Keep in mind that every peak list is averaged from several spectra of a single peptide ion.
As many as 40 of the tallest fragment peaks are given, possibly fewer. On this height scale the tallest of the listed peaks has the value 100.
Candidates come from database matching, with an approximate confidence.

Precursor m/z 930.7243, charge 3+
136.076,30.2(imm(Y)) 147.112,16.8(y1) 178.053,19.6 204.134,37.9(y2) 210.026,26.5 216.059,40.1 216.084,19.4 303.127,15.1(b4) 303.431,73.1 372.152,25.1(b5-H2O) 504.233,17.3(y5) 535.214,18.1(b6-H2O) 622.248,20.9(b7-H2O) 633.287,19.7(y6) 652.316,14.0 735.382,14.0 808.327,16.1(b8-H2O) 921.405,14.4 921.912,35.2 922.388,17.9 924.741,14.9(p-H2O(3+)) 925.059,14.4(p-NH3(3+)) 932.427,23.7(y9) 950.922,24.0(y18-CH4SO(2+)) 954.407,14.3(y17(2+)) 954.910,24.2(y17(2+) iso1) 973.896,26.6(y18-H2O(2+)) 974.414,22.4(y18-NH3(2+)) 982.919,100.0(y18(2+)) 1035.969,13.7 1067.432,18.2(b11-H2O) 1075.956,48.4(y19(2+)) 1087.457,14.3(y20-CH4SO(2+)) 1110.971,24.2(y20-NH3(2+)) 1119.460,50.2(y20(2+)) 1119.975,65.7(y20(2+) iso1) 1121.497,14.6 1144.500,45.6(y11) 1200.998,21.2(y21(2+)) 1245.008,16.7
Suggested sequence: GTGSSYSWGTTNM[Oxidation]YHPDAIDEQGDGK
Confidence: 0.90
Could also be: none
Chemical formula: C117H168N32O46S; Theoretical neutral mass: 2789.1511 Da

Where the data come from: Organism of origin: Escherichia coli. Fragmentation method: HCD.